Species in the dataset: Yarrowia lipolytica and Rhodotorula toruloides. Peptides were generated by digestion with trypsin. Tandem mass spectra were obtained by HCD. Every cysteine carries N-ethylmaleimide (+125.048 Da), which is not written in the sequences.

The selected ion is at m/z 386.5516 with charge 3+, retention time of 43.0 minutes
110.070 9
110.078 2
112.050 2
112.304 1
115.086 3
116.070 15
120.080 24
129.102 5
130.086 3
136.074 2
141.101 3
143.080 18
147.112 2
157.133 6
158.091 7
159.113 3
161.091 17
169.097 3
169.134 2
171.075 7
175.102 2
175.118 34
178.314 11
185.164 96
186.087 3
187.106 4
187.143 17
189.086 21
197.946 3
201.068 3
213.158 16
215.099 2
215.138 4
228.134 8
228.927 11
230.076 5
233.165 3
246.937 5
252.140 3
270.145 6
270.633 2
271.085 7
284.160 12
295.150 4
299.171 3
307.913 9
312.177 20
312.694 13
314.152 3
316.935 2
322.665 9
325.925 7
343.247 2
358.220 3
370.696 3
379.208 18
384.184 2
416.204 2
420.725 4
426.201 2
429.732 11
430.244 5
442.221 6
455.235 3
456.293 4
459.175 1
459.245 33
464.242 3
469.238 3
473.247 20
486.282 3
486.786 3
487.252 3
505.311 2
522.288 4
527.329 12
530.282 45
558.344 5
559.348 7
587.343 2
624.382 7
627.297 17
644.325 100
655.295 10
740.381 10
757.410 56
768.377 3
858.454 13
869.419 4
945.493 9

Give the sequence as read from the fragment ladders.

Precursor record: m/z 386.5516 | charge 3+ | neutral mass 1156.633 Da.

In the y series, reading runs from the C-terminus and begins at water plus a proton (19.018):
y1 175.118: +156.100 = R
y2 312.177: +137.059 = H
y3 459.245: +147.068 = F
y4 530.282: +71.037 = A
y5 644.325: +114.043 = N
y6 757.410: +113.085 = L/I
y7 858.454: +101.044 = T
y8 945.493: +87.039 = S
Delta (MH+ - last y): 212.15 = possibly L/I + V

Putting the steps together: [gap 212.15]STLNAFHR. This is not a full sequence. Each L may be isoleucine.

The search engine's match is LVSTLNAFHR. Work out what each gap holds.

The gap of 212.15 is LV, calculated 212.152.
The whole peptide comes to 1156.635 Da, against 1156.633 measured.

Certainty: high, 99%
Fragment annotation: 110.070 imm. H, 120.080 imm. F, 158.091 y(1)-NH3, 159.113 internal VS-CO, 161.091 internal ST-CO, 169.097 internal VS-H2O, 171.075 internal ST-H2O, 175.118 y(1), 185.164 a(2), 186.087 internal NA, 187.106 internal VS, 187.143 internal TL-CO, 189.086 internal ST, 213.158 b(2), 215.138 internal TL, 228.134 internal LN, 295.150 y(2)-NH3, 299.171 internal LNA, 312.177 y(2), 314.152 y(5)-NH3++, 322.665 y(5)++, 370.696 y(6)-NH3++, 379.208 y(6)++, 420.725 y(7)-H2O++, 429.732 y(7)++, 442.221 y(3)-NH3, 459.245 y(3), 464.242 y(8)-H2O++, 473.247 y(8)++, 530.282 y(4), 627.297 y(5)-NH3, 644.325 y(5), 740.381 y(6)-NH3, 757.410 y(6), 858.454 y(7), 945.493 y(8)